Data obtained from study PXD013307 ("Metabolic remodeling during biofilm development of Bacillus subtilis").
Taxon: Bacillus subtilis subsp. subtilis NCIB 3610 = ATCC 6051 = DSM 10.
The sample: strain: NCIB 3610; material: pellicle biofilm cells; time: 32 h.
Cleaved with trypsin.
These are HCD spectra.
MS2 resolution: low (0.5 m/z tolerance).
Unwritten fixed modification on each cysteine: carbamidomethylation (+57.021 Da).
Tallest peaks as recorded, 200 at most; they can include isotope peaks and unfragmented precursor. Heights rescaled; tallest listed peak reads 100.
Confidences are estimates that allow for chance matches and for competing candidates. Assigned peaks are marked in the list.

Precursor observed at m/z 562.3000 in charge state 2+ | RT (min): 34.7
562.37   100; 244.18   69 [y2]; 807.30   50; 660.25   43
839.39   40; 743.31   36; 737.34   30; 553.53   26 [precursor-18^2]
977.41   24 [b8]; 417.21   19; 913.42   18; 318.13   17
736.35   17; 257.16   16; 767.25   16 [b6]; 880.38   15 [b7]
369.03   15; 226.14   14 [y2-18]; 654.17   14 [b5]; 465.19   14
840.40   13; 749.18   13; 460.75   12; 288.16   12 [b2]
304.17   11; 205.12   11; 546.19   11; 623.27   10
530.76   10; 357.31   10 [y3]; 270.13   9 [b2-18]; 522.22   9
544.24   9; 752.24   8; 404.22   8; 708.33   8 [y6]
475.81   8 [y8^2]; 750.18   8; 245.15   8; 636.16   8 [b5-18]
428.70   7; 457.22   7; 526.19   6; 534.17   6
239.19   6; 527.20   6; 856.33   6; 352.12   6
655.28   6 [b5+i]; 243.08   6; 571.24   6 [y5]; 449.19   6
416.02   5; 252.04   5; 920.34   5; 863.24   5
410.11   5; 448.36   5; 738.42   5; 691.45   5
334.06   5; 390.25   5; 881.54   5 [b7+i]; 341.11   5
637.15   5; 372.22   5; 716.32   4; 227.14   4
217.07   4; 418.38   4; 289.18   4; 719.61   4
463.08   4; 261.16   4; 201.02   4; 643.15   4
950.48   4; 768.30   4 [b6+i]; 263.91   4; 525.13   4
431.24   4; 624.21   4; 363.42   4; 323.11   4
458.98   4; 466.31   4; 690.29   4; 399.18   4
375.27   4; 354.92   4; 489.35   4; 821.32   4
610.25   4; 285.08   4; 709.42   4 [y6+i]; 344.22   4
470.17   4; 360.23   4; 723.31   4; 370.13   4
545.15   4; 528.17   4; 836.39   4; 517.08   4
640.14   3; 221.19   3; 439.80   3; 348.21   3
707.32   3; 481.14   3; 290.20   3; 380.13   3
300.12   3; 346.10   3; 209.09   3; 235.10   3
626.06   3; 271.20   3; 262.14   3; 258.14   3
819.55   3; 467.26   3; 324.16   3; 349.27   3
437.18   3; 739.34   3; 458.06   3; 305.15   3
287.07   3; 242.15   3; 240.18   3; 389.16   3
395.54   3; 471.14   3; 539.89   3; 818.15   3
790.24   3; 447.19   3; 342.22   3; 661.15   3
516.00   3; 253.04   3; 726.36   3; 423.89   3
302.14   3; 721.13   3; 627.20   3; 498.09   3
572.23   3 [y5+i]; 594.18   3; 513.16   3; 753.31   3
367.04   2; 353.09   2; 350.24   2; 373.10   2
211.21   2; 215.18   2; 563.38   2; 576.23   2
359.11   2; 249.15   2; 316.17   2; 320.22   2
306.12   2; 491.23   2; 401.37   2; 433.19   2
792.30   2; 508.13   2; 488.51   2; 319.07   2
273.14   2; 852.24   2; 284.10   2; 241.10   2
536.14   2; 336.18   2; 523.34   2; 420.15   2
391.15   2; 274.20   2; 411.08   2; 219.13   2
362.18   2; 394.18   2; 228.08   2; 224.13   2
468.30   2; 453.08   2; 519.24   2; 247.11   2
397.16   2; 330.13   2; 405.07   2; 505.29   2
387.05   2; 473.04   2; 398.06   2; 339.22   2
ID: (ac)-MNQHTLLPK
Est. probability: 99%
Other candidates: n/a
Molecular formula: C49H82N14O14S
Theoretical neutral mass: 1122.5856 Da
Precursor error: -0.1 ppm
Share of listed intensity explained: 20%
Bonds covered: 8 of 8
Organism: Bacillus subtilis